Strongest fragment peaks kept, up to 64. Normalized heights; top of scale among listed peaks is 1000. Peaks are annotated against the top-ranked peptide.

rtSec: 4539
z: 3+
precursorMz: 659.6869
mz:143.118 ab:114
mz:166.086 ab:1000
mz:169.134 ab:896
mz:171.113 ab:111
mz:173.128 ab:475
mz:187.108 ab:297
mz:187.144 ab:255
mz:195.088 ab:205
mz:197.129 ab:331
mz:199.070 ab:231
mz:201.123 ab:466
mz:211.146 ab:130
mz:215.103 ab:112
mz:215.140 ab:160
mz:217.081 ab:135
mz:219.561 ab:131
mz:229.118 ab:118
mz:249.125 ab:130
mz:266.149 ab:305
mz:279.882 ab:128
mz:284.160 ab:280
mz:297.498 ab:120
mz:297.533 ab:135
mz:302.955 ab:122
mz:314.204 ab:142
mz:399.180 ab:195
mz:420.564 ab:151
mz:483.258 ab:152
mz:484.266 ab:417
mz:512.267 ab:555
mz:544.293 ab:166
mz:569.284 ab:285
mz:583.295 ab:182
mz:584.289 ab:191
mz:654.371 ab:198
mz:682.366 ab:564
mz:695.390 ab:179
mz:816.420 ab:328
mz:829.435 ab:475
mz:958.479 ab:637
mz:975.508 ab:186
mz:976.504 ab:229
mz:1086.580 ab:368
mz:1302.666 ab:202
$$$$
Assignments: 143.12 a2, 166.09 y1, 171.11 b2, 266.15 int PVS-18, 284.16 int PVS, 399.18 int FGHG, 484.27 a5, 512.27 b5, 569.28 b6, 654.37 a7, 682.37 b7, 829.44 b8, 958.48 b9, 1086.58 b10
Interpretation: VAFGHGLFEKPVSIDTIF 0.90
Molecular formula: C95H141N21O25
Monoisotopic mass: 1976.0407 Da
Precursor error: -0.9 ppm
Intensity explained: 45%
Bonds covered: 8 of 17
Protein: Large ribosomal subunit protein uL3 (MMYC01_200726, A0A175WGT8)
Order taken from the database: V1-A2, F3-H5, P11-I17

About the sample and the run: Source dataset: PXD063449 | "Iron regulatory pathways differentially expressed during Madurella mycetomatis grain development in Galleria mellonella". Species of origin: Madurella mycetomatis. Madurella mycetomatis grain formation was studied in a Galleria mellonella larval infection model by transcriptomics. The sample: strain: MM55; material: mycelia; treatment: iron limitation; time: 7 days; medium: iron-deplete yeast nitrogen base with glucose and glutamine, pH 6.5; extract: SDS lysate, FASP tryptic digest. The enzyme used for digestion was trypsin. MS2 spectra: HCD, acquired on Q Exactive.